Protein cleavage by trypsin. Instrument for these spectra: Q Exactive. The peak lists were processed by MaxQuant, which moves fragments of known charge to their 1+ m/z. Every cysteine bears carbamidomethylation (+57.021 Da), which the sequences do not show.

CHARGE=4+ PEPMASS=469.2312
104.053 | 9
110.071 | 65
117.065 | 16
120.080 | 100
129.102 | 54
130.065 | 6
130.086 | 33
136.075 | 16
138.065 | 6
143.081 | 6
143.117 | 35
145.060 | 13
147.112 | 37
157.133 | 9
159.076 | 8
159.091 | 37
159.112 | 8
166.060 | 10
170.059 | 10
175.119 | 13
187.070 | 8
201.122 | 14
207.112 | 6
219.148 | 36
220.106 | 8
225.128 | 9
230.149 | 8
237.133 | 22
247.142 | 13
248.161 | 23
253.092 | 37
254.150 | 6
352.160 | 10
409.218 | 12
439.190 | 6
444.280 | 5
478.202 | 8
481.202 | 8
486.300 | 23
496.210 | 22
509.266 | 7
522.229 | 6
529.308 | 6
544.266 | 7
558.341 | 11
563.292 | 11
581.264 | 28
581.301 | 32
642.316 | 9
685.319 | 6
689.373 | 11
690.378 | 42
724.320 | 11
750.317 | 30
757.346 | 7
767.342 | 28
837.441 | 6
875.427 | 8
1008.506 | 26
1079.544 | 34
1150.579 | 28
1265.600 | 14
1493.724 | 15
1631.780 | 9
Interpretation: GSVHDIDAALRDDNFTK - 0.99
PTMs: none | Molecular formula: C79H124N24O29 | Precursor mass error: -0.5 ppm | Matched intensity: 54% | Cleavages seen: 11 of 16 | Observed mass: 1872.896 Da
Interpreted peaks:
ion	m/z
Imm-H	110.071
a2	117.065
Imm-F	120.080
y1-H2O	129.102
y1-NH3	130.086
internal AA	143.081
b2	145.060
y1	147.112
internal DA-CO	159.076
internal DA	187.070
y2-H2O	230.149
internal VH	237.133
y2	248.161
internal HD	253.092
internal VHD	352.160
internal SVHD	439.190
b5-H2O	478.202
internal HDID	481.202
b5	496.210
y4	509.266
y14+++	544.266
b7	724.320
y8	1008.506
y9	1079.544
y10	1150.579
y11	1265.600
y13	1493.724